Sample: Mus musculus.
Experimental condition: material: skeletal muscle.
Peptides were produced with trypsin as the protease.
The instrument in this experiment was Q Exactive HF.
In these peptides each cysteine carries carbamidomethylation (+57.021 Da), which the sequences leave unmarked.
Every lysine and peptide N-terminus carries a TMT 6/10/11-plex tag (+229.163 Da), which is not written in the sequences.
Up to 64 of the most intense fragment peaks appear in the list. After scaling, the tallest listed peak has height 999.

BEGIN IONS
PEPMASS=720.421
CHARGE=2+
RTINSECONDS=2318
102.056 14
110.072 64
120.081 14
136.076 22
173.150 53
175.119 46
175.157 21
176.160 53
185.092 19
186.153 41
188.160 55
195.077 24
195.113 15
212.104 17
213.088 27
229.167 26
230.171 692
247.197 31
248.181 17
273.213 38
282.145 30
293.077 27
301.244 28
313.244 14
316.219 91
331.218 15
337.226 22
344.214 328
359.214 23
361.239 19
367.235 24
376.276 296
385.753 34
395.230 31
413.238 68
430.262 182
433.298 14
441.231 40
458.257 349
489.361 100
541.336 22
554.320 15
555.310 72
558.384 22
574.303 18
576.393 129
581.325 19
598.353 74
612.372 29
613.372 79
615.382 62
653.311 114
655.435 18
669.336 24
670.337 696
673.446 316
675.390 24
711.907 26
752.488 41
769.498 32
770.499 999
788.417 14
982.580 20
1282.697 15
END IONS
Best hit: NNPDPPSLK
Match probability: 99%
PTMs: only the fixed ones; Chemical formula: C58[13C]8H108N14[15N]2O19; Calculated monoisotopic mass: 1438.8186 Da; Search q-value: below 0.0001; Species: Mus musculus; Observed mass: 1438.827 Da
Assigned peaks: 185.092 (int PS), 195.113 (int PP), 212.104 (int NP), 213.088 (int PD), 230.171 (intact tag), 282.145 (int PPS), 316.219 (a1), 337.226 (y4²⁺), 344.214 (b1), 376.276 (y1), 385.753 (y5²⁺), 395.230 (int PPSL), 430.262 (a2), 441.231 (b2-NH3), 458.257 (b2), 489.361 (y2), 555.310 (b3), 558.384 (y3-H2O), 576.393 (y3), 653.311 (b4-NH3), 655.435 (y4-H2O), 670.337 (b4), 673.446 (y4), 711.907 (p-NH3²⁺), 752.488 (y5-H2O), 770.499 (y5), 982.580 (y7)